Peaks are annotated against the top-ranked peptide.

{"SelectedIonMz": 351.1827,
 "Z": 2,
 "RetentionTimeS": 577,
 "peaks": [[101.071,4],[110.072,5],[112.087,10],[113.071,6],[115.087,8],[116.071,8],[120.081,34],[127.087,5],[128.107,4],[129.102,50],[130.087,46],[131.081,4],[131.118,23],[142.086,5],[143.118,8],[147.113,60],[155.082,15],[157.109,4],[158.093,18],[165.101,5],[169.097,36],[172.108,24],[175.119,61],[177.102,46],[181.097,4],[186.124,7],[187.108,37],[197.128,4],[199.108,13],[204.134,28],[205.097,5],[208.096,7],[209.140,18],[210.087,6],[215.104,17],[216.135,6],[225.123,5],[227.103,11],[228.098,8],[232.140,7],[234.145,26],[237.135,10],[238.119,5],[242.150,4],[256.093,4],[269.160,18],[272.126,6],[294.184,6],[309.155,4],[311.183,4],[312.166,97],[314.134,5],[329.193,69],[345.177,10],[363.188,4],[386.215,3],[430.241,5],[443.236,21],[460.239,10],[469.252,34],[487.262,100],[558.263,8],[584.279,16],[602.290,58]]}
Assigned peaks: 112.087 imm(R-NH3) | 127.087 int(PG-CO) | 155.082 int(PG) | 157.109 y1-H2O | 158.093 y1-NH3 | 175.119 y1 | 181.097 int(TP-H2O) | 187.108 a2 | 199.108 int(TP) | 215.104 b2 | 232.140 y2 | 272.126 b3 | 311.183 y3-H2O | 312.166 y3-NH3 | 329.193 y3 | 430.241 y4 | 469.252 y5-H2O | 487.262 y5 | 584.279 y6-H2O | 602.290 y6
Best candidate: VDGTPGR [confident, 99%]
Modified residues: none; Chemical formula: C28H48N10O11; Theoretical neutral mass: 700.3504 Da; Error: +0.6 ppm; Share of listed intensity explained: 48%; Bonds covered: 6 of 6; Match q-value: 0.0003; Residues the ladder does not order: none

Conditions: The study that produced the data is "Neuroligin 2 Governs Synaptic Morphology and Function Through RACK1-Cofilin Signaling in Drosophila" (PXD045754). Taxonomy: Drosophila melanogaster. Sample conditions: extract: affinity pull-down. The proteins were cleaved with trypsin. Tandem mass spectra were obtained on Q Exactive by means of HCD fragmentation.